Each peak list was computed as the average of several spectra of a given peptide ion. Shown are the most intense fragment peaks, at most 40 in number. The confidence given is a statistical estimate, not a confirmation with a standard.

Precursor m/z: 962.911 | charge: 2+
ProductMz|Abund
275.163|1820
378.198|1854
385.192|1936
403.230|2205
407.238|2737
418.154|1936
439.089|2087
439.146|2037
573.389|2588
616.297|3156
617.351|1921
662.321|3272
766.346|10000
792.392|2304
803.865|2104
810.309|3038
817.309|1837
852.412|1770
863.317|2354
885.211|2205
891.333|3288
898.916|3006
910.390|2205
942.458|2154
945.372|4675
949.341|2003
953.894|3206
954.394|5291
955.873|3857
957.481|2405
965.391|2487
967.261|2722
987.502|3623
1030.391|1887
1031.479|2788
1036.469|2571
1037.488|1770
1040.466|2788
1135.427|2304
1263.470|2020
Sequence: SADGSGGTEEGWETQSAAGK
Reliability: low
Alternative assignments: none
Ion assignments: 275.16 [y3]; 418.15 [b5]; 662.32 [y7]; 891.33 [b10]; 910.39 [y19-H2O(2+)]; 953.89 [prec-H2O(2+)]; 954.39 [prec-NH3(2+)]; 1263.47 [b13]

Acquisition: The sample analysed here came from Zea mays. Fragmentation method: CID.